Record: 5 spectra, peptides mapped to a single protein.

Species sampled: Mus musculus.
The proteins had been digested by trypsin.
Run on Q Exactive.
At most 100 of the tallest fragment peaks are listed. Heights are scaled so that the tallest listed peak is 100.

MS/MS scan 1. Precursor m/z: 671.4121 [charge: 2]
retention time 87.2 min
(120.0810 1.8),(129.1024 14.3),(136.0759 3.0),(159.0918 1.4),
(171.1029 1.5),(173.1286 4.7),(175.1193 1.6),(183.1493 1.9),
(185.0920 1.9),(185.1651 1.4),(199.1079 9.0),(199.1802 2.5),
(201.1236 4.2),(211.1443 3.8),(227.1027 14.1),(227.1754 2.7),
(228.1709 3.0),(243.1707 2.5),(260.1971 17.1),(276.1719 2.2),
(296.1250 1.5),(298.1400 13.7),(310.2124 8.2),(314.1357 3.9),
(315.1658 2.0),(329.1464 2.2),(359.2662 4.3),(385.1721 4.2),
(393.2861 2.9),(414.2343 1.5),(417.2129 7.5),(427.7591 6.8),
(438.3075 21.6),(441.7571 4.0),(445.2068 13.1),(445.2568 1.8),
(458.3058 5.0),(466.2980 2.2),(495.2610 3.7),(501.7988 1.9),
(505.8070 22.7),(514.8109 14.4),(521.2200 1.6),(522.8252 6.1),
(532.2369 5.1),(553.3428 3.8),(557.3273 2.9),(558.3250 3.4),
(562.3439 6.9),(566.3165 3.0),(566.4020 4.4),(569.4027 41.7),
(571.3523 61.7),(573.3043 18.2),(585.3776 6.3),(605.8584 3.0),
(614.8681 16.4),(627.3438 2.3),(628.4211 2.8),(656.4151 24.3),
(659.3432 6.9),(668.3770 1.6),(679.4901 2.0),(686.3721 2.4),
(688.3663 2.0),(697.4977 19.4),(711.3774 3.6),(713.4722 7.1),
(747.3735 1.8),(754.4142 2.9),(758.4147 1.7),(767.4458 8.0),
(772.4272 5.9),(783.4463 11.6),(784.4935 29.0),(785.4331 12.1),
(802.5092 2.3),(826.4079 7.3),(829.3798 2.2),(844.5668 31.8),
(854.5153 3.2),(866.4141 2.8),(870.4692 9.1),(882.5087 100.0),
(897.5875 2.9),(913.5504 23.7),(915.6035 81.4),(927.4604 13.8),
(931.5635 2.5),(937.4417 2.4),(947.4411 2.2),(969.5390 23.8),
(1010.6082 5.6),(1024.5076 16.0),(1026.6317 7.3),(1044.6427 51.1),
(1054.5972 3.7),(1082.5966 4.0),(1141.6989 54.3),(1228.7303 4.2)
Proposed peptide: ISPEAFKPLVKL
Posterior probability: 99%
What each peak is:
m/z 120.08: immonium F
m/z 173.13: a2
m/z 183.15: int PL-28
m/z 185.09: int SP
m/z 199.11: int PE-28
m/z 201.12: b2
m/z 211.14: int PL
m/z 227.10: int PE
m/z 228.17: int VK
m/z 243.17: y2-17
m/z 260.20: y2
m/z 276.17: int FK
m/z 296.13: int SPE-18
m/z 298.14: int PEA
m/z 310.21: int PLV
m/z 314.14: int SPE
m/z 359.27: y3
m/z 385.17: int SPEA
m/z 438.31: int KPLV
m/z 445.21: int PEAF
m/z 458.31: y8^2
m/z 522.83: y9^2
m/z 562.34: y10-18^2
m/z 569.40: y5
m/z 571.35: y10^2
m/z 573.30: int PEAFK
m/z 605.86: b11^2
m/z 614.87: y11^2
m/z 697.50: y6
m/z 844.57: y7
m/z 870.47: b8
m/z 915.60: y8
m/z 1026.63: y9-18
m/z 1044.64: y9
m/z 1141.70: y10
m/z 1228.73: y11

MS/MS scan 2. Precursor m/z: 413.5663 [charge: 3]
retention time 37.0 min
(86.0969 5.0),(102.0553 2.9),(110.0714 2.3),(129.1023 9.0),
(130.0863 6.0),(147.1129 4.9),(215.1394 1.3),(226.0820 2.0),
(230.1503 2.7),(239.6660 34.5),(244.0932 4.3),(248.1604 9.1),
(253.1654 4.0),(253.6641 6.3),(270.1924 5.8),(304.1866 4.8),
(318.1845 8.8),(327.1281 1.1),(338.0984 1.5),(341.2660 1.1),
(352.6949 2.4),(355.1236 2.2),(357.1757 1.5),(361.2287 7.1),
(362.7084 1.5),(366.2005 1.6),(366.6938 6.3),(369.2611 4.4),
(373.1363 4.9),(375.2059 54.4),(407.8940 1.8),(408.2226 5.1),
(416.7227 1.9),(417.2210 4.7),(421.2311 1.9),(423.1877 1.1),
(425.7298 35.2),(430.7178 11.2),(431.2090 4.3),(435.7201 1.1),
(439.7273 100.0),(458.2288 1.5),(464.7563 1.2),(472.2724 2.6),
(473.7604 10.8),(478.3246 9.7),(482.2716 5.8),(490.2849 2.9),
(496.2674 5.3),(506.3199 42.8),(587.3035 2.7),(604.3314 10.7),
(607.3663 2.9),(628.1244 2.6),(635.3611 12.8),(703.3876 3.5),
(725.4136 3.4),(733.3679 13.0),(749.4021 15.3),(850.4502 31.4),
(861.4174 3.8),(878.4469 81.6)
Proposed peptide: LRVHENEITK
Posterior probability: 99%
What each peak is:
m/z 86.10: immonium L/I
m/z 102.06: immonium E
m/z 110.07: immonium H
m/z 129.10: y1-18
m/z 130.09: y1-17
m/z 147.11: y1
m/z 215.14: int IT
m/z 226.08: int EN-18
m/z 230.15: y2-18
m/z 244.09: int EN
m/z 248.16: y2
m/z 253.17: b2-17
m/z 253.66: b4^2
m/z 270.19: b2
m/z 318.18: b5^2
m/z 341.27: a3
m/z 355.12: int ENE-18
m/z 357.18: int NEI
m/z 366.20: b6-18^2
m/z 366.69: b6-17^2
m/z 369.26: b3
m/z 373.14: int ENE
m/z 375.21: b6^2
m/z 407.89: prec-17^3
m/z 430.72: b7-18^2
m/z 435.72: y7^2
m/z 439.73: b7^2
m/z 472.27: y4-18
m/z 478.32: a4
m/z 490.28: y4
m/z 496.27: b8^2
m/z 506.32: b4
m/z 587.30: y5-17
m/z 604.33: y5
m/z 607.37: a5
m/z 635.36: b5
m/z 733.37: y6
m/z 749.40: b6
m/z 850.45: a7
m/z 861.42: b7-17
m/z 878.45: b7

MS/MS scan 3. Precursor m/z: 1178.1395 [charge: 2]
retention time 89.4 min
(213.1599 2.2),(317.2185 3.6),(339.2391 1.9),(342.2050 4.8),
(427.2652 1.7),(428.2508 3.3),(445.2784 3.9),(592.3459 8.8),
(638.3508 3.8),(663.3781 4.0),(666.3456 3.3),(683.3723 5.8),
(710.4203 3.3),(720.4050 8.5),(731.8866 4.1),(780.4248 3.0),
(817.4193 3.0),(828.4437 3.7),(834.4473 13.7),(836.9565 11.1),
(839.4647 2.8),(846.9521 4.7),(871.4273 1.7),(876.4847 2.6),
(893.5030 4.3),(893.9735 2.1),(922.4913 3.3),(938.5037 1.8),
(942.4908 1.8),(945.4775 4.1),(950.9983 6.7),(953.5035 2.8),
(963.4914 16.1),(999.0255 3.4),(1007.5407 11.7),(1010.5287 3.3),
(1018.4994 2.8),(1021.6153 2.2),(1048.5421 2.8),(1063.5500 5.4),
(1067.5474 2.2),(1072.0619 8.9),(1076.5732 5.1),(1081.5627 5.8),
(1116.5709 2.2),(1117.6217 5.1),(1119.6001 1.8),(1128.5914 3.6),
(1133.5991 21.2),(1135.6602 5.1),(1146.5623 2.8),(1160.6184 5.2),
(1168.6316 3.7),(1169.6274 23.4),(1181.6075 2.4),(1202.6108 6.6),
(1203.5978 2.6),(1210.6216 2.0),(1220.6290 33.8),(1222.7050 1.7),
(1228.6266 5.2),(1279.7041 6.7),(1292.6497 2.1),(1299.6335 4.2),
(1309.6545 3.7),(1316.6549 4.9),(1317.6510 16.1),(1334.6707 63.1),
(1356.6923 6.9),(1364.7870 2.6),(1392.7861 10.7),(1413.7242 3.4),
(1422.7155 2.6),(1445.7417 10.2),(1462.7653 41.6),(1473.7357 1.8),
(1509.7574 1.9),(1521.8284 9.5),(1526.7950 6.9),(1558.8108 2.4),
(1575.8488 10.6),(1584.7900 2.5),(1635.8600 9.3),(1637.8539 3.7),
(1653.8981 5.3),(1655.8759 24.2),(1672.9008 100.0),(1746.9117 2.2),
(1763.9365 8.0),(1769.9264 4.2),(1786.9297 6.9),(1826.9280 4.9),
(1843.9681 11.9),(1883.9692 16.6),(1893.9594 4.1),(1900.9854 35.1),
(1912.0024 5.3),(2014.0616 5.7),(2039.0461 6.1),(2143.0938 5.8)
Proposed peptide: VIELGGNPLKNSGIENGAFQGLK
Posterior probability: 99%
What each peak is:
m/z 213.16: b2
m/z 317.22: y3
m/z 339.24: int PLK
m/z 342.21: b3
m/z 427.27: y4-18
m/z 428.25: y4-17
m/z 445.28: y4
m/z 592.35: y5
m/z 663.38: y6
m/z 666.35: b7-17
m/z 683.37: b7
m/z 720.41: y7
m/z 731.89: y14^2
m/z 780.42: b8
m/z 817.42: y8-17
m/z 828.44: y16-17^2
m/z 834.45: y8
m/z 836.96: y16^2
m/z 846.95: b17^2
m/z 876.48: b9-17
m/z 893.50: b9
m/z 893.97: y17^2
m/z 922.49: y18^2
m/z 942.49: y19-17^2
m/z 945.48: y9-18
m/z 951.00: y19^2
m/z 963.49: y9
m/z 999.03: y20-17^2
m/z 1007.54: y20^2
m/z 1048.54: b21^2
m/z 1063.55: y21-17^2
m/z 1072.06: y21^2
m/z 1076.57: y10
m/z 1116.57: y11-17
m/z 1119.60: y22-18^2
m/z 1133.60: y11
m/z 1169.63: prec-17^2
m/z 1202.61: y12-18
m/z 1203.60: y12-17
m/z 1220.63: y12
m/z 1279.70: b13
m/z 1316.65: y13-18
m/z 1317.65: y13-17
m/z 1334.67: y13
m/z 1364.79: a14
m/z 1392.79: b14
m/z 1445.74: y14-17
m/z 1462.77: y14
m/z 1521.83: b15
m/z 1558.81: y15-17
m/z 1575.85: y15
m/z 1635.86: b16
m/z 1655.88: y16-17
m/z 1672.90: y16
m/z 1746.91: b18-17
m/z 1763.94: b18
m/z 1769.93: y17-17
m/z 1826.93: y18-17
m/z 1843.97: y18
m/z 1883.97: y19-17
m/z 1893.96: b19-17
m/z 1900.99: y19
m/z 2014.06: y20
m/z 2039.05: b20

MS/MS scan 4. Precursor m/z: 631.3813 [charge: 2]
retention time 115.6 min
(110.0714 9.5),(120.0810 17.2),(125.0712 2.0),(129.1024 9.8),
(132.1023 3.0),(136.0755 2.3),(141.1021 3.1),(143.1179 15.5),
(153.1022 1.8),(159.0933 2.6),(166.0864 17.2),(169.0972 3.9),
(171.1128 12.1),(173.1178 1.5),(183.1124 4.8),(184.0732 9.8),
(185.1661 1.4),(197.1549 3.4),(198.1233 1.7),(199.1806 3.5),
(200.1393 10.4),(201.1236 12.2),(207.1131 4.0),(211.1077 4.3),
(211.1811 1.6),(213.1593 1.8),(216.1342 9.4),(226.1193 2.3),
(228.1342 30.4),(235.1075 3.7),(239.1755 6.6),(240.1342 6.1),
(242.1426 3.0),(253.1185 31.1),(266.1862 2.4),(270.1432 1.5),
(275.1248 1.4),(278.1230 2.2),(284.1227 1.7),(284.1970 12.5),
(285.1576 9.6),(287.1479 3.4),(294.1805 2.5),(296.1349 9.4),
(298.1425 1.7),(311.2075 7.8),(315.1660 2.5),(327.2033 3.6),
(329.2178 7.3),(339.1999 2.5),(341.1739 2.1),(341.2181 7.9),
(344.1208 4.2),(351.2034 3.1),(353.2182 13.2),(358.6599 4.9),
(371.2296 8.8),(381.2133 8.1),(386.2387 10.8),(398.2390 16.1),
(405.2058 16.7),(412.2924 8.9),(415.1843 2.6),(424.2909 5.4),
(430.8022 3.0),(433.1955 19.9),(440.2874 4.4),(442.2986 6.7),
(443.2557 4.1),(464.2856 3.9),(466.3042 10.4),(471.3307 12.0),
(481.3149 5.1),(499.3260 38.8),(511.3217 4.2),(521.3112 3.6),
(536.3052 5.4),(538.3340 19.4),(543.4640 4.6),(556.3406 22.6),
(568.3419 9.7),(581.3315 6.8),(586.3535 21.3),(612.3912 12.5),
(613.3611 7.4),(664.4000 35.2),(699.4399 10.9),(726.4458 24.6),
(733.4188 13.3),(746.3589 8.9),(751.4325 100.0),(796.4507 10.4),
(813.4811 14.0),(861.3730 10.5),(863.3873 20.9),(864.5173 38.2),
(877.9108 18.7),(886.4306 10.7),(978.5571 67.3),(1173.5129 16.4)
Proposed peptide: GLINLSKLGLSF
Posterior probability: 99%
What each peak is:
m/z 120.08: immonium F
m/z 143.12: a2
m/z 153.10: b2-18
m/z 166.09: y1
m/z 171.11: b2
m/z 183.11: int LS-18
m/z 198.12: int SK-18
m/z 200.14: int IN-28
m/z 201.12: int LS
m/z 216.13: int SK
m/z 228.13: int IN
m/z 235.11: y2-18
m/z 253.12: y2
m/z 266.19: b3-18
m/z 284.20: b3
m/z 311.21: int LSK-18
m/z 315.17: int NLS
m/z 329.22: int LSK
m/z 341.22: int LIN
m/z 371.23: int LGLS
m/z 381.21: b4-17
m/z 386.24: int SKLG
m/z 398.24: b4
m/z 405.21: y4-18
m/z 412.29: int KLGL
m/z 442.30: int LSKL
m/z 511.32: b5
m/z 536.31: y5
m/z 581.33: b6-17
m/z 664.40: y6
m/z 726.45: b7
m/z 733.42: y7-18
m/z 751.43: y7
m/z 864.52: y8
m/z 978.56: y9

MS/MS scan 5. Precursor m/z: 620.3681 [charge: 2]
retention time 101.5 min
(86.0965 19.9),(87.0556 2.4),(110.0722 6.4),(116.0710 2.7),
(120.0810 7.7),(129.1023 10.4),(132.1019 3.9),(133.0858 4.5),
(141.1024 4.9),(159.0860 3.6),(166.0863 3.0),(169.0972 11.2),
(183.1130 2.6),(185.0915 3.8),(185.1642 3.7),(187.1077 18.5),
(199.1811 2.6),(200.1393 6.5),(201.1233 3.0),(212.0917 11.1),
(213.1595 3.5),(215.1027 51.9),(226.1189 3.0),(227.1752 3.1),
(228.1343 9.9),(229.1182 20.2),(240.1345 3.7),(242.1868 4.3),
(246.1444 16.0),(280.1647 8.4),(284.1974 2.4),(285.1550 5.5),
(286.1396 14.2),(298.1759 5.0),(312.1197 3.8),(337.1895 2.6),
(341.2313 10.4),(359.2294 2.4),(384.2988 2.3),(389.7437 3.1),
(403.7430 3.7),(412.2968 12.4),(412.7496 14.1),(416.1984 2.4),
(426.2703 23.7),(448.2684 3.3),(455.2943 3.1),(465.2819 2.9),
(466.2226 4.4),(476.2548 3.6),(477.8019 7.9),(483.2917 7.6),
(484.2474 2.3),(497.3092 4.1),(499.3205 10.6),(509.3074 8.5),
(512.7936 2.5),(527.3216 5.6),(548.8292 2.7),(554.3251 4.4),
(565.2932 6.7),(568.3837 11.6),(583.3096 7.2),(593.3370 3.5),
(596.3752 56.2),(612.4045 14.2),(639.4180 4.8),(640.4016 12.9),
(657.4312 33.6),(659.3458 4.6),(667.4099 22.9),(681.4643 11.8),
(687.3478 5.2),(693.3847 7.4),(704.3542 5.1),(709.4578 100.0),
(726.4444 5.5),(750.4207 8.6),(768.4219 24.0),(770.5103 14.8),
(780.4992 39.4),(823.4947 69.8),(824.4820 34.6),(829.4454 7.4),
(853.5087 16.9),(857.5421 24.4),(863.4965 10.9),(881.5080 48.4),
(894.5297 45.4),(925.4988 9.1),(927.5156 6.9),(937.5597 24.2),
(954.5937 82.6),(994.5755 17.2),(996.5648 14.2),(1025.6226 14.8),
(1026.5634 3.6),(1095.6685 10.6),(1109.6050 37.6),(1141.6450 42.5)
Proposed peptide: VDAPSLKGLINL
Posterior probability: 99%
What each peak is:
m/z 86.10: immonium L/I
m/z 87.06: immonium N
m/z 132.10: y1
m/z 187.11: a2
m/z 215.10: b2
m/z 228.13: y2-18
m/z 229.12: y2-17
m/z 246.14: y2
m/z 280.16: int PSL-18
m/z 284.20: int GLI
m/z 286.14: b3
m/z 298.18: int PSL
m/z 359.23: y3
m/z 426.27: int PSLK
m/z 477.80: y9^2
m/z 483.29: int PSLKG
m/z 565.29: b6-18
m/z 583.31: b6
m/z 596.38: int PSLKGL
m/z 640.40: y6-17
m/z 657.43: y6
m/z 693.38: b7-18
m/z 750.42: b8-18
m/z 768.42: b8
m/z 770.51: y7
m/z 853.51: a9
m/z 857.54: y8
m/z 863.50: b9-18
m/z 881.51: b9
m/z 937.56: y9-17
m/z 954.59: y9
m/z 994.58: b10
m/z 1025.62: y10

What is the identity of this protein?
Decorin (Dcn, P28654).

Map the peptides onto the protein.
ISPEAFKPLVKL (115-126), LRVHENEITK (150-159), VIELGGNPLKNSGIENGAFQGLK (173-195), VDAPSLKGLINL (231-242), GLINLSKLGLSF (238-249).

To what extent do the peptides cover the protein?
They cover 18% of the protein, 64 of its 354 residues.